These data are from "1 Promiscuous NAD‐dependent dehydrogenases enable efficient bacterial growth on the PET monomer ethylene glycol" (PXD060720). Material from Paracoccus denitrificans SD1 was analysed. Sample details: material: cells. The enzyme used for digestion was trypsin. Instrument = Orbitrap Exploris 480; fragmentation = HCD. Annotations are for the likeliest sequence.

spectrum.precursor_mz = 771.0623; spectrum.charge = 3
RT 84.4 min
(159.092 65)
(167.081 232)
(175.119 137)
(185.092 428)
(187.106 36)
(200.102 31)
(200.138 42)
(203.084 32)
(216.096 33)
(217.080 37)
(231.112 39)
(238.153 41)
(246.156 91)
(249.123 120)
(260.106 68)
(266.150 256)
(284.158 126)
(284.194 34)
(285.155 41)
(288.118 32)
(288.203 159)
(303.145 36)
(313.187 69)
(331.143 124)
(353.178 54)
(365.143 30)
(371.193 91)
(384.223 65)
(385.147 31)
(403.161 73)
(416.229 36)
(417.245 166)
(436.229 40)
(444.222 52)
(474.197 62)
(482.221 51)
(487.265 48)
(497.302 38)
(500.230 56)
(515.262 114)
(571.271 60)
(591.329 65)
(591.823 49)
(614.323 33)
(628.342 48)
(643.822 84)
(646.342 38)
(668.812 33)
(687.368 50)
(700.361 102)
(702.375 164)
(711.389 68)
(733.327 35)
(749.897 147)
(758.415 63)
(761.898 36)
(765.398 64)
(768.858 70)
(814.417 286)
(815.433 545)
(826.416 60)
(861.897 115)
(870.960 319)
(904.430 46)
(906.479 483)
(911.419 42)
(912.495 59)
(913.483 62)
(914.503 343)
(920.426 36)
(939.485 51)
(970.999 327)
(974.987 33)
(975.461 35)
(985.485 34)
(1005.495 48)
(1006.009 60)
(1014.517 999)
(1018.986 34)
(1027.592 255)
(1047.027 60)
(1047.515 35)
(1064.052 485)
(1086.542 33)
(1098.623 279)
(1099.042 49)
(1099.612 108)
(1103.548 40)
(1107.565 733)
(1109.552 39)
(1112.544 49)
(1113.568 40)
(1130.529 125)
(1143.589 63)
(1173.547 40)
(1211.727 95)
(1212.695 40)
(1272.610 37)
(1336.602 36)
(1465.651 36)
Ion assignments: 175.119 -> y1 +R; 288.203 -> y2 +L; 417.245 -> y3 +E; 702.375 -> y6 +VAD; 904.430 -> y8 +SD; 1130.529 -> y10 +PE; 643.822 -> y11 2+ +R; 700.361 -> y12 2+ +L; 749.897 -> y13 2+ +V; 814.417 -> y14 2+ +E; 870.960 -> y15 2+ +L; 906.479 -> y16 2+ +A; 970.999 -> y17 2+ +E; 1014.517 -> y18 2+ +S; 1064.052 -> y19 2+ +V; 1107.565 -> y20 2+ +S; 185.092 -> b2 +PS; 284.158 -> b3 +V; 371.193 -> b4 +S; 500.230 -> b5 +E; 571.271 -> b6 +A; 591.329 -> b11 2+; 1006.009 -> y18-NH3 2+; 1099.042 -> y20-NH3 2+; 167.081 -> b2-H2O; 266.150 -> b3-H2O; 353.178 -> b4-H2O; 482.221 -> b5-H2O; 187.106 -> SV internal; 217.080 -> SE internal; 288.118 -> SEA internal
Proposed sequence: PSVSEALEVLRPESDVADELR
Assignment confidence: 0.99
Modified residues: none | Monoisotopic mass: 2310.1703 Da | Matched intensity: 57% | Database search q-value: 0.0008 | Observed mass: 2310.165 Da | Residues whose order the peaks leave open: P12-E13, S14-D15, V16-D18